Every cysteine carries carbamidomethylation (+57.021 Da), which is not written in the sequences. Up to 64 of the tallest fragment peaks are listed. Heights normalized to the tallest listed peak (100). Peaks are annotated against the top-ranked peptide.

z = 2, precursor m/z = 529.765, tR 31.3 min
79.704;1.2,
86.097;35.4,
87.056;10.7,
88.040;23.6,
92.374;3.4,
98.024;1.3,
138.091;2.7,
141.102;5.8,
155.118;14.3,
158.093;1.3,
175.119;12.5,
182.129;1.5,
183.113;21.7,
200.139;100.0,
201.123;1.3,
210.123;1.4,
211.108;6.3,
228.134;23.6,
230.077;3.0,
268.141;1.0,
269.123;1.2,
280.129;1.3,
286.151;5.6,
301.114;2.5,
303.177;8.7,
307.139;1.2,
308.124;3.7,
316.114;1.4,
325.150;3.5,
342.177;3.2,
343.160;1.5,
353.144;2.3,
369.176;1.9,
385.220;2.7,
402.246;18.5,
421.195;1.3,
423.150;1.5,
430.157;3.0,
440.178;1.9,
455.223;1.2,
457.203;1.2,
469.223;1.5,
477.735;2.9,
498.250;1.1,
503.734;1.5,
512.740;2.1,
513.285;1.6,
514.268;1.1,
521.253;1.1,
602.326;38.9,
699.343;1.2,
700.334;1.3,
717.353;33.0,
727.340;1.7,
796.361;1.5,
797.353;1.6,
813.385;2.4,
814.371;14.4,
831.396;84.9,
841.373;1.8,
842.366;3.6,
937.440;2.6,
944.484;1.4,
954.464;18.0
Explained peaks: 86.097 -> imm. L/I, 87.056 -> a1, 88.040 -> imm. D, 158.093 -> y1-NH3, 175.119 -> y1, 200.139 -> a2, 210.123 -> b2-H2O, 211.108 -> b2-NH3, 228.134 -> b2, 230.077 -> internal ND, 286.151 -> y2-NH3, 301.114 -> internal NDA, 303.177 -> y2, 316.114 -> internal DAE, 325.150 -> b3-NH3, 342.177 -> b3, 343.160 -> internal LND, 385.220 -> y3-NH3, 402.246 -> y3, 430.157 -> internal NDAE, 440.178 -> b4-NH3, 457.203 -> b4, 521.253 -> precursor-NH3^2, 602.326 -> y5, 699.343 -> y6-H2O, 717.353 -> y6, 813.385 -> y7-H2O, 814.371 -> y7-NH3, 831.396 -> y7, 944.484 -> y8
Matches:
1) NLNDAEVQR | 0.99
Modifications: none; Formula: C42H71N15O17; Share of listed intensity explained: 80%; Bond coverage: 7 of 8; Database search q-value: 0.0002; Source protein: Thiol oxidoreductase (PBR_0669, D8DZR2); Location: 440-448; Protein's organism: Segatella baroniae; Measured neutral mass: 1057.515 Da; Stretches of unproven order: A5-E6

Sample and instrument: The analysed material came from Segatella baroniae B14. Experimental condition: strain: B14; material: cells; medium: M2-B. The proteins had been digested by trypsin. MS/MS on Q Exactive HF, fragmentation by HCD.